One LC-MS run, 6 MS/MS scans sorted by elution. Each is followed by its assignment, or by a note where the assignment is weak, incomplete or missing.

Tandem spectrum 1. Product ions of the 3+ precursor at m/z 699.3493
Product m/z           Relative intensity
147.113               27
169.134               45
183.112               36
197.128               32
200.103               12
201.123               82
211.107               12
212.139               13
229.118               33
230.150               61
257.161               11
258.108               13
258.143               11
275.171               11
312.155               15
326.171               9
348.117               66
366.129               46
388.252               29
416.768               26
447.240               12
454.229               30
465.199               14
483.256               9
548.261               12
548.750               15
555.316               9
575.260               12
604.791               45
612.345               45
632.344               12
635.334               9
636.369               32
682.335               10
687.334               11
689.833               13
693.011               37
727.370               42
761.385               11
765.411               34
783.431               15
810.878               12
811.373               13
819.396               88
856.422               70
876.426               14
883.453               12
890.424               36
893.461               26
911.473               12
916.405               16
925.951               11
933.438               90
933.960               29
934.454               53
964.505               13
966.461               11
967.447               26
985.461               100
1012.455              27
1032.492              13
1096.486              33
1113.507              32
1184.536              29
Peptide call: EVTKPVEQAQEEDSHLQK with an M+1 precursor
Assignment confidence: 0.99
Lower-ranked matches: none close
Molecular formula: C88H143N25O34
Backbone bonds with an ion: 14 of 17
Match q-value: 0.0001
Species: Psylliodes chrysocephalus
Measured neutral mass: 2095.026 Da (M+1 peak)
Peaks accounted for: 985.461 y8, 819.396 y14^2, 201.123 a2, 856.422 y7, 230.150 int. TK, 934.454 y16^2 13C, 169.134 int. PV-28, 612.345 y5, 727.370 y6, 693.011 p-18^3, 765.411 b7-18, 229.118 b2, 1096.486 y9-17, 636.369 b6-18, 1113.507 y9, 197.128 int. PV, 454.229 int. PVEQ, 933.960 y16^2, 1184.536 y10, 388.252 y3, 147.113 y1, 893.461 b8-18, 967.447 y8-18, 312.155 b3-18, 548.750 y9-17^2, 783.431 b7, 811.373 y14-17^2 13C, 212.139 int. TK-18, 964.505 b9-18, 258.108 int. EQ, 883.453 y15^2, 810.878 y14-17^2, 200.103 int. QA, 548.261 y9-18^2, 911.473 b8, 211.107 b2-18, 447.240 b8-18^2, 966.461 b17-17^2, 257.161 y2-18, 275.171 y2, 258.143 y2-17, 326.171 int. PVE, 483.256 b9-17^2, 555.316 b5

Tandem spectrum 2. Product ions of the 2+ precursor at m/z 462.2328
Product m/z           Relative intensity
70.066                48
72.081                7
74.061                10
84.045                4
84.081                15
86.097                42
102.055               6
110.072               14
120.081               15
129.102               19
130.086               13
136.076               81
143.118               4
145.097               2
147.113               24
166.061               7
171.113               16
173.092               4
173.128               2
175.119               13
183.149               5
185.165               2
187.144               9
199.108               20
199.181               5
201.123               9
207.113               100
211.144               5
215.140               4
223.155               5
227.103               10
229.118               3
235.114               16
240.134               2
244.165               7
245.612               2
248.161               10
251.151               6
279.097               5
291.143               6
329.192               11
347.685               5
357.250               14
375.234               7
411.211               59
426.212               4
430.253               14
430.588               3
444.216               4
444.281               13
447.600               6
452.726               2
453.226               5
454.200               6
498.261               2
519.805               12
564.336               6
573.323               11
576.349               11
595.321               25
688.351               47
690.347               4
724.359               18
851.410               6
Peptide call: TPEGYSIR with an M+1 precursor
Assignment confidence: 0.90
Lower-ranked matches: none close
Molecular formula: C40H63N11O14
Backbone bonds with an ion: 5 of 7
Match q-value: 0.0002
Species: Psylliodes chrysocephalus
Measured neutral mass: 922.451 Da (M+1 peak)
Peaks accounted for: 136.076 imm(Y), 411.211 y7^2, 70.066 imm(P), 86.097 imm(L/I), 595.321 y5, 199.108 b2, 724.359 y6, 171.113 a2, 175.119 y1, 74.061 a1, 375.234 y3, 102.055 imm(E), 453.226 p-17^2, 84.045 imm(E-18), 452.726 p-18^2

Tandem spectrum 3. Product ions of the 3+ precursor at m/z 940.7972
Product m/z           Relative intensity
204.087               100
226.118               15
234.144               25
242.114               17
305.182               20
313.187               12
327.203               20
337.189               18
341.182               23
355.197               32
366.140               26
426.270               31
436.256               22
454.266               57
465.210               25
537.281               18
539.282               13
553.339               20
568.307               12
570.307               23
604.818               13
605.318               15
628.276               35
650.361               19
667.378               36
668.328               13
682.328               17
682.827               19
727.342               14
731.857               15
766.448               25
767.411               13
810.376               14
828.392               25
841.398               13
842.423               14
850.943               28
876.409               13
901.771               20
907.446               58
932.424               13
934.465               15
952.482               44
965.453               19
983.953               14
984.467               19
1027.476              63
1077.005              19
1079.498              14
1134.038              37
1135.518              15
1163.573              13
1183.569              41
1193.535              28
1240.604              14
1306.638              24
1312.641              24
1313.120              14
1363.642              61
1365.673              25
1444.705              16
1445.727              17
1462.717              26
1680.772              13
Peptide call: VPGSIVNVSSQASMVGLNNHTVYC[+57.0215]ASK with an M+1 precursor
Assignment confidence: 0.99
Lower-ranked matches: none close
Molecular formula: C119H195N35O40S2
Backbone bonds with an ion: 21 of 26
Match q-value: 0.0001
Species: Psylliodes chrysocephalus
Measured neutral mass: 2819.370 Da (M+1 peak)
Peaks accounted for: 1027.476 y19^2, 1363.642 y12, 907.446 y26^3, 454.266 b5, 1183.569 y22^2, 1134.038 y21^2, 667.378 b7, 628.276 y5, 355.197 int. PGSI, 426.270 a5, 1193.535 y10, 1462.717 y13, 465.210 y4, 828.392 y7, 766.448 b8, 234.144 y2, 1306.638 y11, 341.182 b4, 436.256 b5-18, 327.203 int. IVN, 553.339 b6, 305.182 y3, 682.827 y12^2 13C, 650.361 b7-17, 1077.005 y20^2, 965.453 y8, 682.328 y12^2, 242.114 int. PGS, 1444.705 y13-18, 934.465 p-18^3, 731.857 y13^2, 1079.498 y9, 727.342 y6, 983.953 y18^2, 810.376 y7-18, 1680.772 y15, 876.409 y16^2, 313.187 a4, 568.307 int. PGSIVN

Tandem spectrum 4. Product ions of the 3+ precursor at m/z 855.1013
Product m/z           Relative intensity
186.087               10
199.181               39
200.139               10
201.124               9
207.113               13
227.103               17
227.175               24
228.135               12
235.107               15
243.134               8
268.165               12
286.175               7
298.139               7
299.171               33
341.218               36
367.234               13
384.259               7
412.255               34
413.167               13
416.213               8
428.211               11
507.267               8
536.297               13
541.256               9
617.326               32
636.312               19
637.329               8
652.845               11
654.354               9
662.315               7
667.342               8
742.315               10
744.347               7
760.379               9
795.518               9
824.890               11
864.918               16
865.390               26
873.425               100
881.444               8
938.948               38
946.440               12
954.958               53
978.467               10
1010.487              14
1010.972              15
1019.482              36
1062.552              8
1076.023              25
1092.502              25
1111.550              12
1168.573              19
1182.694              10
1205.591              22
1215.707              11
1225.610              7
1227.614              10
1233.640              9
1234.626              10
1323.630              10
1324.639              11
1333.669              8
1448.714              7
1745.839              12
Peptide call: LLNALEYPEADKLNLNDENAFR with an M+1 precursor
Assignment confidence: 0.99
Lower-ranked matches: none close
Molecular formula: C113H176N30O38
Backbone bonds with an ion: 16 of 21
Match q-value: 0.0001
Species: Psylliodes chrysocephalus
Measured neutral mass: 2562.282 Da (M+1 peak)
Peaks accounted for: 873.425 y15^2, 954.958 y16^2, 199.181 a2, 341.218 b3, 1019.482 y17^2, 412.255 b4, 299.171 int. LNA, 865.390 y7, 1076.023 y18^2, 1092.502 y9, 227.175 b2, 1205.591 y10, 1168.573 y20^2, 636.312 y5, 227.103 int. PE, 864.918 y15-17^2, 1010.972 y17-17^2, 1010.487 y17-18^2, 413.167 int. PEAD, 946.440 y16-17^2, 228.135 int. LN, 1745.839 y15, 1111.550 y19^2, 824.890 y14^2, 428.211 int. NALE, 200.139 int. LN-28, 186.087 int. NA, 978.467 y8, 760.379 y13^2, 507.267 y4, 667.342 y11^2, 1333.669 y11, 243.134 int. LE, 298.139 int. PEA, 1448.714 y12, 384.259 a4

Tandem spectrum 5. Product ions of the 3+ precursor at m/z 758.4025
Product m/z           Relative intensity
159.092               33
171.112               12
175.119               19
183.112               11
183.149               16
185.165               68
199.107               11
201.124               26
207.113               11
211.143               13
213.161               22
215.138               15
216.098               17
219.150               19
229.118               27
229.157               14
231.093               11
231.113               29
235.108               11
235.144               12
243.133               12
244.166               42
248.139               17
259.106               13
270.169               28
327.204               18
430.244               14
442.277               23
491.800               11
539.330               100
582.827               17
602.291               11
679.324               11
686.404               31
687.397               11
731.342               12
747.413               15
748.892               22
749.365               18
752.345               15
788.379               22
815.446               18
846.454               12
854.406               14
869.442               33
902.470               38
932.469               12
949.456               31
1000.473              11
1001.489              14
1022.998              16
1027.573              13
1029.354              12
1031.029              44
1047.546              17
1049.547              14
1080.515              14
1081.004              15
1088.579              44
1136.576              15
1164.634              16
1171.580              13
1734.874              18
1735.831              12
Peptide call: LVPTKPLC[+57.0215]VESFSEFPPLGR
Assignment confidence: 0.90
Lower-ranked matches: none close
Molecular formula: C105H165N25O29S
Precursor mass error: -3.0 ppm
Backbone bonds with an ion: 9 of 19
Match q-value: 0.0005
Species: Psylliodes chrysocephalus
Measured neutral mass: 2272.186 Da
Peptide ends: one end was not made by the enzyme
Peaks accounted for: 539.330 y5, 185.165 a2, 1031.029 y18^2, 902.470 y8, 686.404 y6, 270.169 y5^2, 442.277 y4, 213.161 b2, 175.119 y1, 327.204 int. PTK, 815.446 y7, 1734.874 b15, 1136.576 y10, 1049.547 y9

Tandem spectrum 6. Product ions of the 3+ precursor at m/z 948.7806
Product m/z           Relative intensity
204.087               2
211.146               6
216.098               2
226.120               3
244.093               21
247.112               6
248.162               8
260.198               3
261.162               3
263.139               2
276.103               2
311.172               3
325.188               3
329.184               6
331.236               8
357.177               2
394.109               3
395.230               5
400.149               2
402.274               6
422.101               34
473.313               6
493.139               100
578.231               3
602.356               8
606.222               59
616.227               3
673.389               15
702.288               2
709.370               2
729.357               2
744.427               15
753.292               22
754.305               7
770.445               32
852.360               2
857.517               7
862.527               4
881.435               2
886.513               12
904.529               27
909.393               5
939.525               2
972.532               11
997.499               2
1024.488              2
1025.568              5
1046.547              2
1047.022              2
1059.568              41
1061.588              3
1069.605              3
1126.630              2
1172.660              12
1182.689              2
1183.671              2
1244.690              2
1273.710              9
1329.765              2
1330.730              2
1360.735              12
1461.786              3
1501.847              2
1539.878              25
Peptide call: C[+39.9949]DYALFVGASSDNTSTISDLAAEAAALK
Assignment confidence: 0.70
Lower-ranked matches: none close
Measured neutral mass: 2843.320 Da
Peaks accounted for: 493.139 b4, 606.222 b5, 1059.568 y11, 422.101 b3, 753.292 b6, 673.389 y7, 744.427 y8, 1360.735 y14, 1172.660 y12, 972.532 y10, 1273.710 y13, 331.236 y3, 602.356 y6, 857.517 y9, 473.313 y5, 402.274 y4, 909.393 b8, 578.231 a5, 394.109 a3, 1461.786 y15, 260.198 y2, 261.162 int. LF, 852.360 b7, 216.098 int. NT

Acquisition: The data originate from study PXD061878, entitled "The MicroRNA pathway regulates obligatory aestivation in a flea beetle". The sample originates from Psylliodes chrysocephalus. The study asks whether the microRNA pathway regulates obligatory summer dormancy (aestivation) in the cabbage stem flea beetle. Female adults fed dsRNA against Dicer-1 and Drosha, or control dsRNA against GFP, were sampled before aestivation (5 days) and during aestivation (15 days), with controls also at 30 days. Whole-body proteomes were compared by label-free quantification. Conditions of this sample: material: whole body, adult females (pool of 4). Proteins were digested with trypsin. How were the spectra acquired? On Q Exactive, using HCD.